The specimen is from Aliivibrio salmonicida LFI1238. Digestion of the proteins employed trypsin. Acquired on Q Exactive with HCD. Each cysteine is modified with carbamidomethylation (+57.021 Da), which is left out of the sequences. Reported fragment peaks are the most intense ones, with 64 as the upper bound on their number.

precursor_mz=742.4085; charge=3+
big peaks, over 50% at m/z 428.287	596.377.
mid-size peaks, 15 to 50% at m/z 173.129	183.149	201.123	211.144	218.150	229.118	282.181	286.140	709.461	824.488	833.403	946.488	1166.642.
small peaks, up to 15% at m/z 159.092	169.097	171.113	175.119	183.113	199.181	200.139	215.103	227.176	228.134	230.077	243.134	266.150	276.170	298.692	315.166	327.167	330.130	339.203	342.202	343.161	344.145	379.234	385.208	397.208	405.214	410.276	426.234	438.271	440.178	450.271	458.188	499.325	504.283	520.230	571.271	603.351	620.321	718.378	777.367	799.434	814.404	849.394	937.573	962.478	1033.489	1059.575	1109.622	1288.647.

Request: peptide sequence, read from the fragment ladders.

From precursor m/z 742.4085 and charge 3+, the neutral mass comes to 2224.204 Da.

From the C-terminus, the y series, with water plus one proton (19.018) as its origin:
y2 218.150: +199.132 = a gap (could be A + K, in either order)
y4 428.287: +210.137 = a gap (could be L/I + P, in either order)
y5 499.325: +71.038 = A
y6 596.377: +97.052 = P
y7 709.461: +113.084 = L/I
y8 824.488: +115.027 = D
y9 937.573: +113.085 = L/I
y11 1109.622: +172.049 = a gap (could be D + G, in either order)
y12 1166.642: +57.020 = G
Last y ion to MH+: 1058.57 = an open gap

Series: b; read from: N-terminus; start: a proton (1.007):
b2 276.170: +275.163 = a gap (could be F + K, in either order)
b3 405.214: +129.044 = E
b4 504.283: +99.069 = V
b5 603.351: +99.068 = V
b6 718.378: +115.027 = D
b7 833.403: +115.025 = D
b8 946.488: +113.085 = L/I
b9 1059.575: +113.087 = L/I
b 1288.647: +229.072 = a gap (could be D + N, in either order)

That gives <275.163>EVVDDLLG<172.049>LDLPA<210.137><199.132>; these steps do not settle the rest. Mass does not tell L from I, so L stands for either.

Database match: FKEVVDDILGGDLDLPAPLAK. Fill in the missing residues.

275.163: FK, 275.163 by calculation
172.049: GD, 172.048 by calculation
210.137: PL, 210.137 by calculation
199.132: AK, 199.132 by calculation
The whole peptide comes to 2224.199 Da, against 2224.204 measured.

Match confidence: 99%
What each peak is:
* 169.097 = internal PA
* 171.113 = internal LG
* 183.149 = internal LP-CO
* 199.181 = internal IL-CO
* 200.139 = y2-H2O
* 201.123 = y2-NH3
* 211.144 = internal LP
* 215.103 = internal VD
* 218.150 = y2
* 227.176 = internal IL
* 228.134 = internal LGG
* 229.118 = internal EV
* 230.077 = internal GGD
* 266.150 = internal PAP
* 276.170 = b2
* 282.181 = internal LPA
* 286.140 = internal GDL
* 298.692 = y6++
* 330.130 = internal VDD
* 342.202 = internal DIL
* 343.161 = internal LGGD
* 344.145 = internal DDI
* 379.234 = internal LPAP
* 397.208 = internal DLPA
* 405.214 = b3
* 410.276 = y4-H2O
* 428.287 = y4
* 450.271 = internal PAPLA
* 499.325 = y5
* 504.283 = b4
* 596.377 = y6
* 603.351 = b5
* 709.461 = y7
* 718.378 = b6
* 824.488 = y8
* 833.403 = b7
* 937.573 = y9
* 946.488 = b8
* 1059.575 = b9
* 1109.622 = y11
* 1166.642 = y12
* 1288.647 = b12